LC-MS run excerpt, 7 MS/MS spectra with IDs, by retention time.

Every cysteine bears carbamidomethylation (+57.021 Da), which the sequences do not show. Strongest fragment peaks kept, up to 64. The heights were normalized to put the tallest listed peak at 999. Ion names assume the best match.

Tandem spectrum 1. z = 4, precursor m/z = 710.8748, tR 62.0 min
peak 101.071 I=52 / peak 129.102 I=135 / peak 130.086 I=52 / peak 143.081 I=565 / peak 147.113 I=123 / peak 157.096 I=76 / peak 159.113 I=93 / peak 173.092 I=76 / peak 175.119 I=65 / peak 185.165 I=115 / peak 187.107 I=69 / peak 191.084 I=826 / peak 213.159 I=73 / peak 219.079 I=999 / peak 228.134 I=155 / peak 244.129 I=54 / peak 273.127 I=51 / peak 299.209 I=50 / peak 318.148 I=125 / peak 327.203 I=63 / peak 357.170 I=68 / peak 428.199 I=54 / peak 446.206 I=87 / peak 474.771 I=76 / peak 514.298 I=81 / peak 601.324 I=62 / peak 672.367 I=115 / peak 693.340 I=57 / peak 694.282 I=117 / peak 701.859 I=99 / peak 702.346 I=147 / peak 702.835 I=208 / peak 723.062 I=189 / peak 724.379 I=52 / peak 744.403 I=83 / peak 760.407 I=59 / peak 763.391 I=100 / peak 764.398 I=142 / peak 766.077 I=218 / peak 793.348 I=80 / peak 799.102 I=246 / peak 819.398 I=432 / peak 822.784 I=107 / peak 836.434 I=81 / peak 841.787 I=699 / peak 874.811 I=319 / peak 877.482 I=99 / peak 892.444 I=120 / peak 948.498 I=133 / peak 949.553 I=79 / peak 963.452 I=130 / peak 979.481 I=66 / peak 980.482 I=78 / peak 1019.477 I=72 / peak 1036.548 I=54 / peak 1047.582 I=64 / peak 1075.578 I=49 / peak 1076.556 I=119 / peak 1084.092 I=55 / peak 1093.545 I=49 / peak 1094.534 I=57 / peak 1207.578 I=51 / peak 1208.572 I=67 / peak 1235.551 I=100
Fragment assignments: y_1 147.113, y_3 2+ 159.113, y_9 2+ 474.771, y_14 2+ 744.403, y_20 2+ 1084.092, y_20 3+ 723.062, y_21 3+ 766.077, y_22 3+ 799.102, y_23 3+ 822.784, y_24 3+ 841.787, y_25 3+ 874.811, b_2 219.079, b_3 318.148, b_5 446.206, y_1-H2O 129.102, y_1-NH3 130.086, y_3-H2O 299.209, y_20-NH3 2+ 1075.578, b_5-H2O 428.199, a_2 191.084, internal VG 157.096, internal SV 187.107, internal VQ 228.134, immonium Q 101.071
Peptide call: SMVGAVEPTRPEVPSVQQPHRPSGAVK, 0.90
PTMs: none
Explained intensity: 53%
Order taken from the database: S1-M2, P8-V13, P14-Q18, P19-G24, A25-V26
Looks chimeric with: VLNNSGYASPELR/2 at m/z 710.36, with y_1 175.119, b_2 213.159, b_3 327.203, y_4 514.298, y_6 672.367, b_8 819.398, y_9 979.481

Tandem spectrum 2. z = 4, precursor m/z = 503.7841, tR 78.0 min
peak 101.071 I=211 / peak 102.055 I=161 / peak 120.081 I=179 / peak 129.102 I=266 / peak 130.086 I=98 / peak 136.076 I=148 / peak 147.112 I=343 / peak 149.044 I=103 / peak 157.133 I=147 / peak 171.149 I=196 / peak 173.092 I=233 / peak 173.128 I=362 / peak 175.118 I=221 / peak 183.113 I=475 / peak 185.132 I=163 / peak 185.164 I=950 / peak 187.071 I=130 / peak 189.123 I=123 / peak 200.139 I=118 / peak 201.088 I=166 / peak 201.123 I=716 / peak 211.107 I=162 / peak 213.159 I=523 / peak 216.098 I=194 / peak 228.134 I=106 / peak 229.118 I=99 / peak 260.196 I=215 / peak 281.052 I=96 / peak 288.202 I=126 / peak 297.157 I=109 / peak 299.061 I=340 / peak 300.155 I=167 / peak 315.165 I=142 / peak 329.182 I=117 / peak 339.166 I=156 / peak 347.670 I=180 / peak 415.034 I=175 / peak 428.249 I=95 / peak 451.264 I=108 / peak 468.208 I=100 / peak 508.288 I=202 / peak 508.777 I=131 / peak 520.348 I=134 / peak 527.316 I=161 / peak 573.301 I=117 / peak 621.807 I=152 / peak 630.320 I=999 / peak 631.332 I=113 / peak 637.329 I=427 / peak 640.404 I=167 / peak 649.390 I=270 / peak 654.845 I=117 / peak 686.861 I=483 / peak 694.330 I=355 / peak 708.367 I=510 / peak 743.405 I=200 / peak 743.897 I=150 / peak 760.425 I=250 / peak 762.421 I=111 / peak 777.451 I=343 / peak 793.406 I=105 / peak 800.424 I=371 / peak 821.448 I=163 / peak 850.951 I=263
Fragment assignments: y_1 175.118, y_7 2+ 451.264, y_8 2+ 508.777, y_9 2+ 573.301, y_10 2+ 630.320, y_11 2+ 686.861, y_12 2+ 743.405, y_13 2+ 800.424, y_14 2+ 850.951, b_2 213.159, b_5 527.316, b_6 640.404, y_10-NH3 2+ 621.807, a_2 185.164, internal VTN-H2O 297.157, internal VTN 315.165, internal TNL 329.182, internal VTNL 428.249, immonium E 102.055
Peptide call: IVVTNLLNEDAEKEIRR, 0.99
PTMs: none
Explained intensity: 36%
Order taken from the database: I1-V2, A11-R16
Looks chimeric with: ADLAESVFR/2 at m/z 504.26, with b_2 187.071, b_3 300.155, y_4 508.288, y_5 637.329, y_6 708.367, y_7 821.448

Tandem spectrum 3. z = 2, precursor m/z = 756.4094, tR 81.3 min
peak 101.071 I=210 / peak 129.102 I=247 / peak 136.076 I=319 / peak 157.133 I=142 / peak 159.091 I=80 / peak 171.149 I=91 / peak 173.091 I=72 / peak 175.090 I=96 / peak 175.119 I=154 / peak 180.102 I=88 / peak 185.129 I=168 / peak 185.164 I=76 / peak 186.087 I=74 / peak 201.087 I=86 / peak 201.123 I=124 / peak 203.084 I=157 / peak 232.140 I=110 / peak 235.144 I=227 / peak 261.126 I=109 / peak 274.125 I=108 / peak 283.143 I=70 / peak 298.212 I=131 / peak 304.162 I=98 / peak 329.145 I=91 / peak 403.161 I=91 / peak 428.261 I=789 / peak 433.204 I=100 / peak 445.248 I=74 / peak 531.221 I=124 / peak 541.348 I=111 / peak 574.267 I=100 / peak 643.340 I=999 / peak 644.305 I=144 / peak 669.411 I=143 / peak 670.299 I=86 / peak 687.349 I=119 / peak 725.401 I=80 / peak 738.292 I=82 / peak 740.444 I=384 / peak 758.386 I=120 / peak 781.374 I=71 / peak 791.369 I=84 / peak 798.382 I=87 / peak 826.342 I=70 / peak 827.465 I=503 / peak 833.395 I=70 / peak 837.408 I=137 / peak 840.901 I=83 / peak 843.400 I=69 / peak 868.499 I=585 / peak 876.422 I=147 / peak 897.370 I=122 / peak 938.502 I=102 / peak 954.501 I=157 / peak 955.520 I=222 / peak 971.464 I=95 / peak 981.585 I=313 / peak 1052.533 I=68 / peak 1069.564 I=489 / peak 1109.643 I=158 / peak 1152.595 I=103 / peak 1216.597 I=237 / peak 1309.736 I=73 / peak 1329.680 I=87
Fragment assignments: y_1 175.119, y_2 232.140, y_4 428.261, y_5 541.348, y_6 669.411, y_7 740.444, y_8 868.499, y_9 981.585, y_10 1109.643, y_12 1309.736, b_2 203.084, b_3 274.125, b_4 403.161, b_5 531.221, b_6 644.305, b_8 843.400, b_9 971.464, a_2 175.090, internal AEQ 329.145, immonium Q 101.071
Peptide call: AMAEQIQAQIPVGR, 0.90
PTMs: none
Explained intensity: 37%
Order taken from the database: A1-M2, P11-V12
Looks chimeric with: AIIM[Oxidation]NQALPIEER/2 at m/z 757.41, with b_2 185.129, b_3 298.212, y_2 304.162, y_3 433.204, b_4 445.248, y_5 643.340, b_6 687.349, b_7 758.386, y_7 827.465, y_8 955.520, y_9 1069.564, y_10 1216.597, y_11 1329.680

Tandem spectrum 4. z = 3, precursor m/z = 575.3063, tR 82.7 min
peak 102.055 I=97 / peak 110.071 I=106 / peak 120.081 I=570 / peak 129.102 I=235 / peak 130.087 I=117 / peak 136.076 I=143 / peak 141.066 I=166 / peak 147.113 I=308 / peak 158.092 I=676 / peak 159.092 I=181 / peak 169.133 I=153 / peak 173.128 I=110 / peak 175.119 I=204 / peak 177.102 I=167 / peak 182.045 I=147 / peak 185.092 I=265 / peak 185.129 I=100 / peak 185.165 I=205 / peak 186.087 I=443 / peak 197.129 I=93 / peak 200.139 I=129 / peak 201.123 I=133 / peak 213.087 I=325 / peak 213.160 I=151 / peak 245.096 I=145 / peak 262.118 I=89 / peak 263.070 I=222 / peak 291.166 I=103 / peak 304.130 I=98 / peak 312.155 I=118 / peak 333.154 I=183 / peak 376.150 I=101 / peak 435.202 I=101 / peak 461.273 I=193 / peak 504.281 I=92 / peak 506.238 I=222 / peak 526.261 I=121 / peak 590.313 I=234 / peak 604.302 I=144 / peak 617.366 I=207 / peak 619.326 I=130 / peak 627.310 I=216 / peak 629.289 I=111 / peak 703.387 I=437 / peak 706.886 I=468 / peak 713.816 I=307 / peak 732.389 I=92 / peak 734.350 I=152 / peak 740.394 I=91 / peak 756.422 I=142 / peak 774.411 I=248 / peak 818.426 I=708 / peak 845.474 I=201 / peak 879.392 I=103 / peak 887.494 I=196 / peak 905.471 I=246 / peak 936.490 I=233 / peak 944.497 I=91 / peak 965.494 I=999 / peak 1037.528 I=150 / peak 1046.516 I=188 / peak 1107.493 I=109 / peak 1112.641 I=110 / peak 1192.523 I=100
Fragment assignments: y_1 147.113, y_11 1112.641, y_14 2+ 706.886, y_15 2+ 756.422, b_2 213.087, b_3 312.155, y_1-H2O 129.102, y_1-NH3 130.087, a_2 185.092, immonium W 159.092
Peptide call: DPVGGWSGIDARPVAVK, 0.90
PTMs: none
Explained intensity: 17%
Order taken from the database: D1-P2, G4-W6, S7-V16
Looks chimeric with: ISVPHDDDIDLAMER/3 at m/z 575.94, with y_1 175.119, b_2 201.123, y_3 435.202, y_4 506.238, y_5 619.326, y_6 734.350, b_10 1107.493, y_10 1192.523

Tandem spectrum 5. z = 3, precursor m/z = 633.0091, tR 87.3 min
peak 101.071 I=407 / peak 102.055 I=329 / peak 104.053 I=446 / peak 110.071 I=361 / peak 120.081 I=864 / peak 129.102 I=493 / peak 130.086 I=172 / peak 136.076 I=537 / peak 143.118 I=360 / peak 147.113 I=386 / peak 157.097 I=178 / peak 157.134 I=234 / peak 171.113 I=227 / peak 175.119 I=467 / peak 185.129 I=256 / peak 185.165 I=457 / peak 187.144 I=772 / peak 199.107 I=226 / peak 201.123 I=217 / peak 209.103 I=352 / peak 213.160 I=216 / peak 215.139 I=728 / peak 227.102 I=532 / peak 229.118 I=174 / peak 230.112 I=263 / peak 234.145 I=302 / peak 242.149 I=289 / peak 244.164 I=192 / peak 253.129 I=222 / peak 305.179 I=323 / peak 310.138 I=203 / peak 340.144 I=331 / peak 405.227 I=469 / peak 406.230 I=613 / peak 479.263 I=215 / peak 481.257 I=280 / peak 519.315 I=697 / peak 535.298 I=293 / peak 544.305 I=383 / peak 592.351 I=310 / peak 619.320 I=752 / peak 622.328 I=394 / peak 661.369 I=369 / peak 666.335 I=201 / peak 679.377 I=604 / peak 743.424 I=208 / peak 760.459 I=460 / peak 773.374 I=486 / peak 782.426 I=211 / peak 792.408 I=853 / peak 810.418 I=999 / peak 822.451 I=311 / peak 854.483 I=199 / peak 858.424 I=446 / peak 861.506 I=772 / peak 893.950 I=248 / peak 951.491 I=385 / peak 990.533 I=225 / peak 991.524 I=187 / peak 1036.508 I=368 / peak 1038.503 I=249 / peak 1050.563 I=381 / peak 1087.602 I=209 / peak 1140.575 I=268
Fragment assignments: y_1 147.113, y_2 234.145, y_3 305.179, y_4 406.230, y_5 519.315, y_7 760.459, y_8 861.506, y_10 1087.602, y_10 2+ 544.305, b_2 213.160, b_4 479.263, b_5 592.351, b_6 679.377, b_7 810.418, b_9 1036.508, y_1-H2O 129.102, y_1-NH3 130.086, y_7-NH3 743.424, y_10-H2O 2+ 535.298, b_6-H2O 661.369, b_7-H2O 792.408, a_2 185.165, a_7 782.426, internal LT-CO 187.144, internal PE-CO 199.107, internal LS 201.123, internal LT 215.139, internal PE 227.102, internal TQ 230.112, internal QL 242.149, immonium Q 101.071, immonium E 102.055, immonium M 104.053, immonium H 110.071
Peptide call: VIEHLSMPETQLLTASK, 0.99
PTMs: none
Explained intensity: 59%
Order taken from the database: V1-I2, E3-H4, P8-E9, Q11-L12

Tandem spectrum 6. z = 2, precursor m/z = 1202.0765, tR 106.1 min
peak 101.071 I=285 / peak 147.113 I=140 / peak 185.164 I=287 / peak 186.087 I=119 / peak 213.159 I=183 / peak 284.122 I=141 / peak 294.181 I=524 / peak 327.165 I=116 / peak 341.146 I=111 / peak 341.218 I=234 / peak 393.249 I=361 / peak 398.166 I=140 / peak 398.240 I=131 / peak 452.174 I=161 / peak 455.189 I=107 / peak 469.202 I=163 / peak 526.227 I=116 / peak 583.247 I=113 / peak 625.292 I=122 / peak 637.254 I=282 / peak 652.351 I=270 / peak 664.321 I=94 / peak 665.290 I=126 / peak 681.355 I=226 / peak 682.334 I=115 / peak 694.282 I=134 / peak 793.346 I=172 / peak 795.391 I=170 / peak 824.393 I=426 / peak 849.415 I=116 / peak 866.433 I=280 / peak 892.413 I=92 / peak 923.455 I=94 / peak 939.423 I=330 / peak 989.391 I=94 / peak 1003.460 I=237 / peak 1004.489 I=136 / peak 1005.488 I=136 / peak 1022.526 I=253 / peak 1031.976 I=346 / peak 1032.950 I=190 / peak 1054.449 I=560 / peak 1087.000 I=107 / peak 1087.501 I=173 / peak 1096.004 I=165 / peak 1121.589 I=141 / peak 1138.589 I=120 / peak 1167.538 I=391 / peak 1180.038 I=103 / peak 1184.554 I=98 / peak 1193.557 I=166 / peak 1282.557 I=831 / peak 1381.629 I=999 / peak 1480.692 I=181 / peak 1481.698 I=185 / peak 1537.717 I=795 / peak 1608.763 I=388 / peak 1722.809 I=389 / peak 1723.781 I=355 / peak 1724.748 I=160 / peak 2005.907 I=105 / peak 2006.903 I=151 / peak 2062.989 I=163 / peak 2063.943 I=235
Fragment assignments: y_1 147.113, y_2 294.181, y_3 393.249, y_5 652.351, y_7 824.393, y_8 939.423, y_9 1054.449, y_10 1167.538, y_11 1282.557, y_12 1381.629, y_13 1480.692, y_14 1537.717, y_15 1608.763, y_16 1722.809, y_19 2005.907, y_19 2+ 1003.460, y_20 2+ 1031.976, y_21 2+ 1096.004, b_2 213.159, b_3 341.218, b_4 398.240, b_7 681.355, b_8 795.391, b_9 866.433, b_10 923.455, b_11 1022.526, b_12 1121.589, y_21-H2O 2+ 1087.000, y_21-NH3 2+ 1087.501, b_7-NH3 664.321, b_9-NH3 849.415, b_11-NH3 1005.488, a_2 185.164, prec-NH3 2+ 1193.557, internal QG 186.087, internal PGE 284.122, internal GPGE 341.146, internal PGEN 398.166, internal PGENA 469.202, internal PGENAG 526.227, immonium Q 101.071, y_13 13C 1481.698, y_19 13C 2006.903
Peptide call: VIQGPGENAGVVDIDDGDCVVFK, 0.99
PTMs: only the fixed ones
Explained intensity: 78%
Order taken from the database: V1-I2, P5-E7, G17-D18, C19-V20

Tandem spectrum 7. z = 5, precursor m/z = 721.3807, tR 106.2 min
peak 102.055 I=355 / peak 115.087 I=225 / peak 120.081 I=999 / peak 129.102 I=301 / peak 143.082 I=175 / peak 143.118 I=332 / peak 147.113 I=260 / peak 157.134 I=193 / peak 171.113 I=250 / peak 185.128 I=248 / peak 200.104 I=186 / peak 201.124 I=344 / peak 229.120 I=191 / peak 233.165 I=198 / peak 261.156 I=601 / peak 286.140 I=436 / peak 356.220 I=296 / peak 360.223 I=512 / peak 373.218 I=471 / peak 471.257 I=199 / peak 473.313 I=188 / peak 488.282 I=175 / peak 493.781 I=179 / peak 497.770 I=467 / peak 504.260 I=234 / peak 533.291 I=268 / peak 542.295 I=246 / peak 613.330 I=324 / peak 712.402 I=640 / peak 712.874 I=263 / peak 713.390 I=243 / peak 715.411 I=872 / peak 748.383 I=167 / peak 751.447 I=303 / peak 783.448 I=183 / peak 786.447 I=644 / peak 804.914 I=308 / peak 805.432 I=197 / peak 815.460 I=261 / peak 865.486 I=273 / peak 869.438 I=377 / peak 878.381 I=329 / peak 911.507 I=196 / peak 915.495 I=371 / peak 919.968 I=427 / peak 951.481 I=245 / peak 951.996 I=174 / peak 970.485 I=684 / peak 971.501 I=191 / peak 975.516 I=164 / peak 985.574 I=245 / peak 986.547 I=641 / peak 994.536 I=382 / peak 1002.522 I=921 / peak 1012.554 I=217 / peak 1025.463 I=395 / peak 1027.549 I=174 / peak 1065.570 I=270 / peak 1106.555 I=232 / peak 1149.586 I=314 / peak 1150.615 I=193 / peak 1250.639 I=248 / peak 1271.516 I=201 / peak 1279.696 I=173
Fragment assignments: y_1 147.113, y_13 2+ 748.383, y_14 2+ 804.914, y_15 2+ 869.438, y_16 2+ 919.968, y_17 2+ 970.485, y_26 3+ 951.481, b_2 143.082, b_7 751.447, b_8 865.486, b_9 994.536, b_9 2+ 497.770, b_10 1065.570, b_10 2+ 533.291, y_1-H2O 129.102, a_2 115.087, internal AVD 286.140, immonium E 102.055
Peptide call: AALRPLENEAVDIGTLTTEIDNEEDKTAPHIVK, 0.90
PTMs: none
Explained intensity: 28%
Order taken from the database: L3-E7, V11-L16, D21-V32
Looks chimeric with: LASQAAAVAQTFSEAGNAIVNK/3 at m/z 721.05, with b_2 185.128, y_2 261.156, y_3 360.223, b_5 471.257, y_4 473.313, b_6 542.295, b_7 613.330, b_8 712.402, y_7 715.411, y_8 786.447, y_9 915.495, y_10 1002.522, y_11 1149.586, y_12 1250.639

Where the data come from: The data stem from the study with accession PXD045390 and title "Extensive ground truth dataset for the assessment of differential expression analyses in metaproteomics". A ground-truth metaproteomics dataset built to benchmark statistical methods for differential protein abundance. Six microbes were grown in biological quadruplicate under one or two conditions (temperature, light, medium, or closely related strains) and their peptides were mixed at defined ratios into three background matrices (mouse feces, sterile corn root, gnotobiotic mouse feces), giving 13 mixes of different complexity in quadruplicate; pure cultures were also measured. The peptides result from digestion with trypsin. Spectra from Orbitrap Exploris 480, fragmentation method HCD.